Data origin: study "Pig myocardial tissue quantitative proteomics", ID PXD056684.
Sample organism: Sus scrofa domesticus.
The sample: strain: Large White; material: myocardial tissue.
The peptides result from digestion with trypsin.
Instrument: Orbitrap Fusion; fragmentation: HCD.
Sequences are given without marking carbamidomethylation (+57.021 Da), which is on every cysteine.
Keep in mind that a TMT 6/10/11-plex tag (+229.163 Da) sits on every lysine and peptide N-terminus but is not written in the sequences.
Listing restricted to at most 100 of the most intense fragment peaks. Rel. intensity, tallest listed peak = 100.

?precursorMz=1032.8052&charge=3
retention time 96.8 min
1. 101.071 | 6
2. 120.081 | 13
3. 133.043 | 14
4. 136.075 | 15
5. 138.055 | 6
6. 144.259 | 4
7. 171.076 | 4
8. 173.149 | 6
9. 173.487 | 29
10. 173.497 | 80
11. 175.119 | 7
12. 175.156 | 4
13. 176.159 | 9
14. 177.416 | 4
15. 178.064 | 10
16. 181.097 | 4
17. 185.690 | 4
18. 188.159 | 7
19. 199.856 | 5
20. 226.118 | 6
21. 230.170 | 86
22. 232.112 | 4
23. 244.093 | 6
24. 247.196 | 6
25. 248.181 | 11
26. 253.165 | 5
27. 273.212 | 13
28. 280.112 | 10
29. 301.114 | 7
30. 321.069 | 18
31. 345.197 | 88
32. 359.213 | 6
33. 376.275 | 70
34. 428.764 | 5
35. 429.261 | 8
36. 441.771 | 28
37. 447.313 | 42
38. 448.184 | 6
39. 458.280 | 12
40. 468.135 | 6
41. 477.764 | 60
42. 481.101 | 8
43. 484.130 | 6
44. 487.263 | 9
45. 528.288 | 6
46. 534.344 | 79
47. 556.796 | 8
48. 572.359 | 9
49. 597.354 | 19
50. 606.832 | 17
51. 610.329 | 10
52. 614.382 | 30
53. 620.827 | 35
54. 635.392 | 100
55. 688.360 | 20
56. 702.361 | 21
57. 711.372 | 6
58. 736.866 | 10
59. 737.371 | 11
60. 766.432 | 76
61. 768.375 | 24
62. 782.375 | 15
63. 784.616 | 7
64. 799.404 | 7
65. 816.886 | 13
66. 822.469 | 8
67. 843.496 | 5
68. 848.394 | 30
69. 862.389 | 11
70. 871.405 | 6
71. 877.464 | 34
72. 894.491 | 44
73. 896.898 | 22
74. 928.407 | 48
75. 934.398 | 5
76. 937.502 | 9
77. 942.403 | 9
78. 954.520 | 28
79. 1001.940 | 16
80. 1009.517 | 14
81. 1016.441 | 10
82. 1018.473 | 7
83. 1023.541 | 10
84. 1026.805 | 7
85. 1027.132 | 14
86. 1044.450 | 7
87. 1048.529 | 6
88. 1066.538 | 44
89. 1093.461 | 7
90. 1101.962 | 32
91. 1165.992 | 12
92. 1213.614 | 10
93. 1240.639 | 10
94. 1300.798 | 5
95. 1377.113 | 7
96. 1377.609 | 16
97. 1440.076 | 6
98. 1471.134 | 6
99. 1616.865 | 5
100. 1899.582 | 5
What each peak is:
  376.275 y1
  447.313 y2
  534.344 y3
  635.392 y4
  766.432 y5
  894.491 y6
  1009.517 y7
  1066.538 y8
  1213.614 y9
  345.197 b1
  458.280 b2
  614.382 b3
  954.520 b6
  477.764 b6^2
  528.288 b7^2
  556.796 b8^2
  1240.639 b9
  620.827 b9^2
  702.361 b10^2
  782.375 b11^2
  862.389 b12^2
  942.403 b13^2
  1044.450 b15^2
  1101.962 b16^2
  1165.992 b17^2
  877.464 y6-NH3
  1048.529 y8-H2O
  597.354 b3-NH3
  822.469 b5-NH3
  937.502 b6-NH3
  1026.805 p-H2O^3
  1027.132 p-NH3^3
  226.118 internal PQ
  244.093 internal QD
  301.114 internal GDQ
  321.069 internal CC
  448.184 internal FGDQ
  468.135 internal CCF
  481.101 internal CCC
  484.130 internal YCC
  101.071 imm. Q
  120.081 imm. F
  133.043 imm. C(cam)
  136.075 imm. Y
  230.170 cleaved tag
Assignment: DLRPQDTGQYCCCFGDQMTSAK (confident)
PTMs: only the fixed ones; Formula: C122[13C]8H204N34[15N]2O43S4; Calculated monoisotopic mass: 3095.3975 Da; Share of listed intensity explained: 64%; Cleavages seen: 19 of 21; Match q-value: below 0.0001; Neutral mass: 3095.394 Da